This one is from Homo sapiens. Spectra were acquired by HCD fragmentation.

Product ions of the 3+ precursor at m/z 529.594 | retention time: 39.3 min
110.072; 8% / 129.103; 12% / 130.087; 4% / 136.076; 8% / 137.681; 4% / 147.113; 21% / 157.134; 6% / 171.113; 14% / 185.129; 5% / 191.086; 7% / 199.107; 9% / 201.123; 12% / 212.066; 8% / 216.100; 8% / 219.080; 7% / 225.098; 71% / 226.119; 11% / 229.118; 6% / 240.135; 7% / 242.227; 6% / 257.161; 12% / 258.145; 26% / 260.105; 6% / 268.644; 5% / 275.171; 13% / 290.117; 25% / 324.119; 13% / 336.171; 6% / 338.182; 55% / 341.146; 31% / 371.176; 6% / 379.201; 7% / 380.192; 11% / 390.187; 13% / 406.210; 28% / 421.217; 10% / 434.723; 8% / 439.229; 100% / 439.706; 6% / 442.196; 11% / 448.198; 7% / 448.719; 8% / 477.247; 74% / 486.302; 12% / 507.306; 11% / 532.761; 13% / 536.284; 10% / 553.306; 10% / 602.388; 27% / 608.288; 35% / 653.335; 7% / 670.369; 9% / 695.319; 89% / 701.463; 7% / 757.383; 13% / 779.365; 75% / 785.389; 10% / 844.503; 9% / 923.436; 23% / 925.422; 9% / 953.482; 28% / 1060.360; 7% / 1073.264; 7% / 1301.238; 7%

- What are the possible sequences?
  - SHITPQDLSMAMQK - 99%

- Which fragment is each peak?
  immonium H 110.07; y1-H2O 129.10; y1-NH3 130.09; y1 147.11; int(TP-CO) 171.11; int(SM-CO) 191.09; int(TP) 199.11; int(LS) 201.12; int(SM) 219.08; b2 225.10; int(PQ) 226.12; int(DL) 229.12; y2-H2O 257.16; y2-NH3 258.15; int(MQ) 260.11; b5++ 268.64; y2 275.17; int(SMA) 290.12; b3 338.18; int(PQD) 341.15; b7++ 390.19; y3 406.21; b4-H2O 421.22; b4 439.23; y4 477.25; b5 536.28; y5 608.29; y6 695.32; b7 779.37; y8 923.44